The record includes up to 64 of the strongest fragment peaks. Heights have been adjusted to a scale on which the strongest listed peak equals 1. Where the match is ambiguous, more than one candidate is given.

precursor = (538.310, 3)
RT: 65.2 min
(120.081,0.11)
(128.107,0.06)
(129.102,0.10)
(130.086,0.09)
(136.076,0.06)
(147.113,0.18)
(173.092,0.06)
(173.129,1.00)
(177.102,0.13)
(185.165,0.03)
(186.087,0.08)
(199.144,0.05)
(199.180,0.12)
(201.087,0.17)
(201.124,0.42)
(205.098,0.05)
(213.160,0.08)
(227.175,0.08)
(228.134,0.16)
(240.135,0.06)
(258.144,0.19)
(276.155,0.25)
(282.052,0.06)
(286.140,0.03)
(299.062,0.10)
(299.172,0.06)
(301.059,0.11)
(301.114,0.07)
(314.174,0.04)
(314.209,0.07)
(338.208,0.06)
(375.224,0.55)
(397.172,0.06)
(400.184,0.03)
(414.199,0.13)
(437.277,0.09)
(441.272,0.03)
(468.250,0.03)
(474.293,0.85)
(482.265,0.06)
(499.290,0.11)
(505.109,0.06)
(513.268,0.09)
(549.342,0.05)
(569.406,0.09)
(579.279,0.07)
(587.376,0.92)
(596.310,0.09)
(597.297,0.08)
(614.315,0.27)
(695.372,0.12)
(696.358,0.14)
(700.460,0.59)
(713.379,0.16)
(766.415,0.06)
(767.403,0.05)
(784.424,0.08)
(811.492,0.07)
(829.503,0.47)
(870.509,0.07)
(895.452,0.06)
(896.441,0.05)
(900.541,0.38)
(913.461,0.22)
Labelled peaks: 129.10: y1-H2O, 130.09: y1-NH3, 147.11: y1, 173.09: AE-CO internal, 173.13: a2, 185.17: LV-CO internal, 186.09: NA internal, 199.14: VV internal, 199.18: IL-CO internal, 201.09: AE internal, 201.12: b2, 213.16: LV internal, 227.18: IL internal, 228.13: LN internal, 258.14: y2-H2O, 276.16: y2, 286.14: ADV internal, 299.17: LNA internal, 301.11: NAD internal, 314.21: b3, 375.22: y3, 400.18: NADV internal, 414.20: LNAD internal, 441.27: LVVE internal, 474.29: y4, 482.27: b5-NH3, 499.29: b5, 587.38: y5, 596.31: b6-H2O, 614.32: b6, 695.37: b7-H2O, 696.36: b7-NH3, 700.46: y6, 713.38: b7, 766.42: b8-H2O, 784.42: b8, 811.49: y7-H2O, 829.50: y7, 895.45: b9-H2O, 896.44: b9-NH3, 900.54: y8, 913.46: b9
Peptide call: SILNADVAELLVVEK
How sure: confident, 99%
PTMs: none
Chemical formula: C72H125N17O24
Measured neutral mass: 1611.908 Da
Order not fixed by the main ion series: S1-I2, N4-A5

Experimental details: Sample source (organism): Homo sapiens. The peptides come from proteins digested with trypsin. Ion dissociation was performed by HCD.